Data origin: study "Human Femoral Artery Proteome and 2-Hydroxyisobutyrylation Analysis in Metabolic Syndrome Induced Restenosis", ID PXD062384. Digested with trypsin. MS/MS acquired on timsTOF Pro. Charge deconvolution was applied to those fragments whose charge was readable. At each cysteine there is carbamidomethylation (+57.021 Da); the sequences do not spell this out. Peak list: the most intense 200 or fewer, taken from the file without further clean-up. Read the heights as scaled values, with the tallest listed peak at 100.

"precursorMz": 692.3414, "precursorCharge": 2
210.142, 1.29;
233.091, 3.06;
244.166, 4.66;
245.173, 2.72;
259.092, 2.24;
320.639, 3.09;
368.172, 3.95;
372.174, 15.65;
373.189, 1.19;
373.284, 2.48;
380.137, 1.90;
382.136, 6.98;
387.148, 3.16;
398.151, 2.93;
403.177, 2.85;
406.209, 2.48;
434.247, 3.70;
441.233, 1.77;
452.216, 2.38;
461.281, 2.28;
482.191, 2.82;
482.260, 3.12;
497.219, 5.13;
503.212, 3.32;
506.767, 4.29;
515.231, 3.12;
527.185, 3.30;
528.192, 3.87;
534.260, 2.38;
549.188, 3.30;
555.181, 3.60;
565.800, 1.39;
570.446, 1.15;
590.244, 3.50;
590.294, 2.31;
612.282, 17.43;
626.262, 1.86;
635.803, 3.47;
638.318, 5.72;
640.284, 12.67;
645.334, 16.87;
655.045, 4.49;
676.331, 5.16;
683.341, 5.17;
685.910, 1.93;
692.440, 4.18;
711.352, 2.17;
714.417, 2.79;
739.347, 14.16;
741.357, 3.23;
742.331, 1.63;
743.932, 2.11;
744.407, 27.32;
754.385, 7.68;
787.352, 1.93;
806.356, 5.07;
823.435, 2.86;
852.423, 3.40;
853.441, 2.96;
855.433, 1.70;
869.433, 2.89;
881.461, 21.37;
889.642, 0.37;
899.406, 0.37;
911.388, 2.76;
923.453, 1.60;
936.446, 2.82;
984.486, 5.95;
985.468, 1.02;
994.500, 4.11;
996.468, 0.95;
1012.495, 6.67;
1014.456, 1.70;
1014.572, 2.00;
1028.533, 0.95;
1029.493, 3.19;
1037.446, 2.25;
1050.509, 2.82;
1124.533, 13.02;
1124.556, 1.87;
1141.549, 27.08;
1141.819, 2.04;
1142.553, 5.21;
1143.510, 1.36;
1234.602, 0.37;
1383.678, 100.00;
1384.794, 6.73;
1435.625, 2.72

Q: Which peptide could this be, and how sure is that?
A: LEEMHVLCQPK (prob. 99%)

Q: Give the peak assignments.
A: 244.166 (y2 +PK) | 645.334 (y5 +LCQ) | 744.407 (y6 +V) | 881.461 (y7 +H) | 441.233 (y7++) | 1012.495 (y8 +M) | 506.767 (y8++) | 1141.549 (y9 +E) | 635.803 (y10++ +E) | 372.174 (b3 +LEE) | 503.212 (b4 +M) | 640.284 (b5 +H) | 320.639 (b5++) | 739.347 (b6 +V) | 852.423 (b7 +L) | 515.231 (y4-NH3) | 1124.533 (y9-NH3) | 683.341 (precursor-H2O++) | 368.172 (internal MHV) | 373.189 (internal VLC) | 527.185 (internal EEMH) | 1142.553 (y9 13C)

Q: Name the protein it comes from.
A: EGF domain-specific O-linked N-acetylglucosamine transferase (EOGT, Q5NDL2), residues 128 to 138.

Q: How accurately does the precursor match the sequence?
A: The m/z should be 692.3416 in theory, so the error is -0.3 ppm.